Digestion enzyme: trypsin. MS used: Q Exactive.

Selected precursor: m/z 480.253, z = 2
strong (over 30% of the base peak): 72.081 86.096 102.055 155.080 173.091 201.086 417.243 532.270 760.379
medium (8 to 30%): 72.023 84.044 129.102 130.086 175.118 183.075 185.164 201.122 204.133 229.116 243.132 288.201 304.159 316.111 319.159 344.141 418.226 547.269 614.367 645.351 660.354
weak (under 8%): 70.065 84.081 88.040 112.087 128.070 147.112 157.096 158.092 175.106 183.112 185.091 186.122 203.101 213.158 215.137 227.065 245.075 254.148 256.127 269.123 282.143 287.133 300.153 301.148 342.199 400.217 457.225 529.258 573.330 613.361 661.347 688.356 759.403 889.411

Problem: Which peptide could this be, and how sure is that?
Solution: EAVLEVDGK - near certain

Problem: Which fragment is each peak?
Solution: 147.112 -> y1; 204.133 -> y2; 319.159 -> y3; 418.226 -> y4; 547.269 -> y5; 660.354 -> y6; 201.086 -> b2; 300.153 -> b3; 129.102 -> y1-H2O; 130.086 -> y1-NH3; 186.122 -> y2-H2O; 301.148 -> y3-H2O; 400.217 -> y4-H2O; 529.258 -> y5-H2O; 183.075 -> b2-H2O; 282.143 -> b3-H2O; 102.055 -> a1; 173.091 -> a2; 185.164 -> VL-CO internal; 201.122 -> EV-CO internal; 213.158 -> VL internal; 215.137 -> LE-CO internal; 229.116 -> EV internal; 243.132 -> LE internal; 342.199 -> VLE internal; 344.141 -> EVD internal; 457.225 -> LEVD internal; 72.081 -> immonium V; 84.044 -> immonium E-H2O; 84.081 -> immonium K-NH3; 86.096 -> immonium L/I; 88.040 -> immonium D
Probable second peptide in the scan: AEDIDIER, charge 2, m/z 480.73; its peaks: 175.118 -> y1; 304.159 -> y2; 316.111 -> b3; 417.243 -> y3; 532.270 -> y4; 645.351 -> y5; 760.379 -> y6